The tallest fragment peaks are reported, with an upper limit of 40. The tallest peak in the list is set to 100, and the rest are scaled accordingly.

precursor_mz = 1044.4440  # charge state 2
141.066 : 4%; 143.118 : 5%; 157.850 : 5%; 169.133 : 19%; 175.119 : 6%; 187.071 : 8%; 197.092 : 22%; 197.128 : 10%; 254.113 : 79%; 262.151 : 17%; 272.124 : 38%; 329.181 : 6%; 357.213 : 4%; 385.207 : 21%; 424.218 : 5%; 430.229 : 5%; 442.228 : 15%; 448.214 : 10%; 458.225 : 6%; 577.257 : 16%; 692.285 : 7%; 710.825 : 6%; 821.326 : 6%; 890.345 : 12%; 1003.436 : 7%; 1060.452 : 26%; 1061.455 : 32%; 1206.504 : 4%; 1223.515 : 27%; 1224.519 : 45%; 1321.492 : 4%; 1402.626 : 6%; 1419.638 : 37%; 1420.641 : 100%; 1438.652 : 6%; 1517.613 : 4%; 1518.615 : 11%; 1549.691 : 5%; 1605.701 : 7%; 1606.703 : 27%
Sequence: [Acetyl]-ATGLGEPVYGLS[Phospho]EDEGESR (prob. 0.99)
Formula: C84H131N22O38P | Precursor error: +0.1 ppm | Intensity explained: 65% | Bond coverage: 11 of 18 | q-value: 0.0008 | Protein: E3 ubiquitin-protein ligase NEDD4-like (NEDD4L, Q96PU5) | Position in protein: 2-20 | Precursor neutral mass: 2086.873 Da | Residues whose order the peaks leave open: A1-G3, P7-V8, Y9-S12, G16-E17
Annotated peaks: 169.13: internal PV-CO, 175.12: y1, 187.07: internal GE, 197.09: b2-H2O, 197.13: internal PV, 254.11: b3-H2O, 262.15: y2, 272.12: b3, 329.18: internal TGLG, 357.21: a4, 385.21: b4, 424.22: b5-H2O, 442.23: b5, 448.21: y4, 577.26: y5, 692.29: y6, 821.33: y7, 890.35: y8-H3PO4, 1003.44: y9-H3PO4, 1060.45: y10-H3PO4, 1061.46: y10-H3PO4 M+1, 1223.52: y11-H3PO4, 1321.49: y11, 1419.64: y13-H3PO4, 1517.61: y13, 1605.70: y15-H3PO4

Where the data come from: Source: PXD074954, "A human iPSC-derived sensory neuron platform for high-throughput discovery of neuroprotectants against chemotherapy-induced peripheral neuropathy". Source species: Homo sapiens. Sample details: run type: fraction series; extract: Fe-NTA phosphopeptide enrichment; fraction: 5. The peptides result from digestion with trypsin. The instrument was Orbitrap Ascend, and the fragmentation method was HCD.